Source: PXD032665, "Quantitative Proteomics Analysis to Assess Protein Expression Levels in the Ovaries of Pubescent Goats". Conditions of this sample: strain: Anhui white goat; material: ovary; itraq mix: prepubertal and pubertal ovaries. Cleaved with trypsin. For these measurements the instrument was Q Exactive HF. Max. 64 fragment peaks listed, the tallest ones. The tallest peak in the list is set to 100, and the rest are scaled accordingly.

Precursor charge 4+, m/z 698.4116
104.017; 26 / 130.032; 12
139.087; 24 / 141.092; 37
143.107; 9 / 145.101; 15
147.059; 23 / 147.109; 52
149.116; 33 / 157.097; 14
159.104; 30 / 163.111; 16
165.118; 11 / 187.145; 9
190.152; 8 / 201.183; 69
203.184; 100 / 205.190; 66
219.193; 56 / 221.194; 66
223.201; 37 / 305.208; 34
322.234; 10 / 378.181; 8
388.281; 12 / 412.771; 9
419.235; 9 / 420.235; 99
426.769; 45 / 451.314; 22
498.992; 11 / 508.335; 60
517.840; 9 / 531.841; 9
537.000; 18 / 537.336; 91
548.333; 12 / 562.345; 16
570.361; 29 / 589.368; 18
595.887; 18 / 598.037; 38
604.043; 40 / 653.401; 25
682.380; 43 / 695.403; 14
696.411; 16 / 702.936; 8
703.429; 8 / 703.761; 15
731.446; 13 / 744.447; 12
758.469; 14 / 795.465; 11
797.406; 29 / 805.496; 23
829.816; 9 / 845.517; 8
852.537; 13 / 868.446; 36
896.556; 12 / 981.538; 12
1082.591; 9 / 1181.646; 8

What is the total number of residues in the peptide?
Number of residues: 14.

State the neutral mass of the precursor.
Evaluating 4 × (m/z − 1.00728) gives 2789.617 Da.

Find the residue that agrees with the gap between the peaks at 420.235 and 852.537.
gap=432.302; residue=lysine (K) with an iTRAQ 8-plex tag; residue mass=432.300

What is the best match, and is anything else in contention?
[iTRAQ8plex]-DK[iTRAQ8plex]PLK[iTRAQ8plex]DVTIADC[Propionamide]GK[iTRAQ8plex]
Match confidence: fairly confident
Other candidates: none

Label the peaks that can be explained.
b1+ (420.24); b6+++ (537.34); y2+ (508.34); b2++ (426.77); y3+ (682.38); b8+++ (604.04); y5+ (868.45); y4+ (797.41); b7+++ (570.36); b6++ (805.50); y1+ (451.31); b11+++ (703.76); internal PLK[iTRAQ8plex]D (758.47); b2+ (852.54); y6+ (981.54); b8-H2O++ (896.56); b5+++ (498.99); y7+ (1082.59); b4++ (531.84); y8+ (1181.65)

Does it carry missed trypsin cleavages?
Yes; the enzyme missed 1, after K5.

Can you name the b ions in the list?
b1, b2, b4, b5, b6, b7, b8 and b11.

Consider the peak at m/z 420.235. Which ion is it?
m/z 420.235: b1+, the first residue (D), charge 1+.

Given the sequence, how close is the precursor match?
theoretical_mz=698.4172; error=-8.0 ppm.